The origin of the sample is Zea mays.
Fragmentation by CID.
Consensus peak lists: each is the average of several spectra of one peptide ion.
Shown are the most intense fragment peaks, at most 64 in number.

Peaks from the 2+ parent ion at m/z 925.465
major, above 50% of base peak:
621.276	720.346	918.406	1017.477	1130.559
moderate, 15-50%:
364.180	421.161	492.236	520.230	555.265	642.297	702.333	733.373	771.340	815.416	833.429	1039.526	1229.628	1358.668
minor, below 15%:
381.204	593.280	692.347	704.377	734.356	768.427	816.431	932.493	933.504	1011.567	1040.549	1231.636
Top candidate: SLYQEVLVFESSTYGK
Estimated confidence: 0.99
Close rivals: none
Modifications: none | Molecular formula: C85H128N18O28 | Intensity explained: 87% | Cleavages seen: 9 of 15 | Order taken from the database: S1-Y3, S12-K16
Marked peaks: 364.180 (b3), 421.161 (int. YQE), 492.236 (b4), 520.230 (int. YQEV), 555.265 (y5), 593.280 (a5), 621.276 (b5), 642.297 (y6), 692.347 (a6), 702.333 (b6-H2O), 720.346 (b6), 771.340 (y7), 815.416 (b7-H2O), 816.431 (b7-H2O 13C), 833.429 (b7), 918.406 (y8), 932.493 (b8), 933.504 (b8 13C), 1017.477 (y9), 1130.559 (y10), 1229.628 (y11), 1358.668 (y12)